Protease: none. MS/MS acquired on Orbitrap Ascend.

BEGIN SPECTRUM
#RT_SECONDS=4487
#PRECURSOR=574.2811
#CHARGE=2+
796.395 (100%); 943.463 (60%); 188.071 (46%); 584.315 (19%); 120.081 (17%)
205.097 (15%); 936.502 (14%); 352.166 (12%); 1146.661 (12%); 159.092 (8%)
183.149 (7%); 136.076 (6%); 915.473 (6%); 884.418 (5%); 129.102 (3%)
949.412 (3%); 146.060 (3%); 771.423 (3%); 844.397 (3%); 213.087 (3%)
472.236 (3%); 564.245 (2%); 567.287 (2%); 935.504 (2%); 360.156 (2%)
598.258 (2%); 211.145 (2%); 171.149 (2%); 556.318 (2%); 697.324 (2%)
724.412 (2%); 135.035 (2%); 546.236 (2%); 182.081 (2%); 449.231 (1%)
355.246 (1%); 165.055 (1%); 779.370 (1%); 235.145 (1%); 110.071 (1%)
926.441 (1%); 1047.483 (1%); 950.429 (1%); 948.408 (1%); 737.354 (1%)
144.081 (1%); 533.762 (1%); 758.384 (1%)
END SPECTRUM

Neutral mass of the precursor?
Computed: 1146.548 Da. Method: (m/z − 1.00728) × 2.

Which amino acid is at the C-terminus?
Tryptophan, W.

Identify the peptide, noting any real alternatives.
VVRDNPDFW
Estimated probability: 0.99

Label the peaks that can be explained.
b7 796.40; b8 943.46; b5 584.32; imm. F 120.08; y1 205.10; y2 352.17; imm. W 159.09; a8 915.47; y7 949.41; int(PD) 213.09; b8++ 472.24; y4 564.25; b5-NH3 567.29; int(PDF) 360.16; a2 171.15; a5 556.32; y4-H2O 546.24; b3 355.25; b7-NH3 779.37; b8-NH3 926.44

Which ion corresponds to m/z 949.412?
That's y7 at m/z 949.412, in other words the last 7 residues (RDNPDFW), charge 1+.

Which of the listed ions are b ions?
b3, b5, b7 and b8.

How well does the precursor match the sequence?
Theoretical m/z 574.2802; mass error +1.6 ppm.